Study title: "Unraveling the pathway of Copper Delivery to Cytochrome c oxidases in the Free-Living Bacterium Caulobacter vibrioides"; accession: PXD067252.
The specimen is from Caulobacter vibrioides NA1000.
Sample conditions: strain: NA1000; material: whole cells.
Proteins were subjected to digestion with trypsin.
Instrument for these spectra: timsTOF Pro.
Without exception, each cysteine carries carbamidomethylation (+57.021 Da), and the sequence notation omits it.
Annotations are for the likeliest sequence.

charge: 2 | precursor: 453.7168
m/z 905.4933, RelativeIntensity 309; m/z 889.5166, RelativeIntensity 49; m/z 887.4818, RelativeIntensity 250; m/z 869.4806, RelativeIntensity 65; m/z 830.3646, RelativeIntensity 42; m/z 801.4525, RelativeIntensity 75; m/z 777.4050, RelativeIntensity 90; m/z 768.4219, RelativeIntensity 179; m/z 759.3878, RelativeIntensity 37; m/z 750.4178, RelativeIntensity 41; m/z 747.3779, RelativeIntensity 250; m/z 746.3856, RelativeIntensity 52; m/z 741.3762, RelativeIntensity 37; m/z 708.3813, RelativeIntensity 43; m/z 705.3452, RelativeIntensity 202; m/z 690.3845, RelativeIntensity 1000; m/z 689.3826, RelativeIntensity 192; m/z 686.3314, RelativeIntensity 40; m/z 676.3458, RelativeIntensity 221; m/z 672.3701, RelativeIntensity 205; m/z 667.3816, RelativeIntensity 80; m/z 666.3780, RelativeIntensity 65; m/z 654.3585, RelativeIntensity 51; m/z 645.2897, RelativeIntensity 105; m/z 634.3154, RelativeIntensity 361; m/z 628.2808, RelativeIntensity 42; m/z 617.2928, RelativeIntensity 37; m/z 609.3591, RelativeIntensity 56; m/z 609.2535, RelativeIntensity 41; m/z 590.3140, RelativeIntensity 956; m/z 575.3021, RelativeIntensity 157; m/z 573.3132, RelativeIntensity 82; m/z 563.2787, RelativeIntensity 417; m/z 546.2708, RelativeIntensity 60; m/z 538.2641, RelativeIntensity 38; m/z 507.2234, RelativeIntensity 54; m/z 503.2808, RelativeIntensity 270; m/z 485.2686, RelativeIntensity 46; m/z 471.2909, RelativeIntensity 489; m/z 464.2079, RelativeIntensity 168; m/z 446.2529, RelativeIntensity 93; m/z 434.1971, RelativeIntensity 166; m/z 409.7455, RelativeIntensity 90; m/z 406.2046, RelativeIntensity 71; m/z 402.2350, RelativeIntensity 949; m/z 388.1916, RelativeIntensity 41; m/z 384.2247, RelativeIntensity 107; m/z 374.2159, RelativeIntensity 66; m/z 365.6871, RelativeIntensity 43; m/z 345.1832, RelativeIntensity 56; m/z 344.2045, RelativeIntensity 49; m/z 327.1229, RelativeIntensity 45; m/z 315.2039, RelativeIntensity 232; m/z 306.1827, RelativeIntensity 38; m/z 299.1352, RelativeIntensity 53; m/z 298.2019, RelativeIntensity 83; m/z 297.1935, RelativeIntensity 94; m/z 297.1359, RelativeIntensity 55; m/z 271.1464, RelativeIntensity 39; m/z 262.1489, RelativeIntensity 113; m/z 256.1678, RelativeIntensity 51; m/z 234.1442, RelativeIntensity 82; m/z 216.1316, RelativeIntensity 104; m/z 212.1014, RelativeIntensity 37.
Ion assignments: 262.1489 is y2+; 464.2079 is y4+; 563.2787 is y5+; 634.3154 is y6+; 705.3452 is y7+; 645.2897 is b7+; 617.2928 is y6-NH3+
Interpretation: SNAAVSDSR, probability 0.90
Modifications: none
Monoisotopic mass: 905.4203 Da
Matched intensity: 14%
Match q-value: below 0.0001
Protein: FAD dependent oxidoreductase (CCNA_03229, A0A0H3CCN0)
Taxon: Caulobacter vibrioides
Measured neutral mass: 905.419 Da
Order not shown by the fragments: S1-N2, S6-D7, S8-R9
Probable second peptide in the scan: SKVSTPASK, charge 2, m/z 452.76; its peaks: 216.1316 is b2+; 234.1442 is y2+; 315.2039 is b3+; 402.2350 is b4+; 503.2808 is b5+; 590.3140 is y6+; 689.3826 is y7+